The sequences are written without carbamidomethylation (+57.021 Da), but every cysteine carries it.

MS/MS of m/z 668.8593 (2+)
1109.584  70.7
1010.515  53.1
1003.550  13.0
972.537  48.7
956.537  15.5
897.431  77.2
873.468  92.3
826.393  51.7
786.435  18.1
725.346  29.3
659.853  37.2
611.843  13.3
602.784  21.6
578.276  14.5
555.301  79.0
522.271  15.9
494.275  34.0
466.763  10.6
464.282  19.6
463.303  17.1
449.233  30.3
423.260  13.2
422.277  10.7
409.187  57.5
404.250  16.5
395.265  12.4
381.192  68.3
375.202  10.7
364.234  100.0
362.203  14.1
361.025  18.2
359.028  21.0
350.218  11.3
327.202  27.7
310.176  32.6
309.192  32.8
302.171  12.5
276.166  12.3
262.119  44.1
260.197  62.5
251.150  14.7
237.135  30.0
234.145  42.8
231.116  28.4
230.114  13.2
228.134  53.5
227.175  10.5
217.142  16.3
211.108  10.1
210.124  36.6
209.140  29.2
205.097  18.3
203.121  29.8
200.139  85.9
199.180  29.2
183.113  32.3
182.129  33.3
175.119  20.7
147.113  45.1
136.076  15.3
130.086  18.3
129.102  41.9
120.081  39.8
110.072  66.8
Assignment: QVVLATFESSQK, firm
Mods: none | Chemical formula: C59H97N15O20 | Monoisotopic mass: 1335.7034 Da | Precursor error: +0.5 ppm | Cleavages seen: 9 of 11 | From protein: Eukaryotic translation initiation factor 3 subunit B (PRT1, A0A0F7SQ31) | Neutral mass: 1335.704 Da | Residues the ladder does not order: Q1-V2, S10-Q11
Peak identities:
200.139 → a2
555.301 → y10++
897.431 → y8
1109.584 → y10
228.134 → b2
1010.515 → y9
826.393 → y7
147.113 → y1
129.102 → y1-H2O
120.081 → immonium F
659.853 → p-H2O++
210.124 → b2-H2O
309.192 → b3-H2O
310.176 → b3-NH3
449.233 → y4
725.346 → y6
327.202 → b3
130.086 → y1-NH3
578.276 → y5
362.203 → y3
423.260 → b4-NH3
422.277 → b4-H2O
211.108 → b2-NH3

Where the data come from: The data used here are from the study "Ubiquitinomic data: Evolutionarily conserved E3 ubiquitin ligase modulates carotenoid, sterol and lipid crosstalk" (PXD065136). Derived from Phaffia rhodozyma. The sample: strain: CBS 6938; material: cells; time: 12 h culture; extract: K-ε-GG ubiquitin remnant peptide enrichment. The protease here was trypsin. Instrument = Q Exactive HF-X; fragmentation = HCD.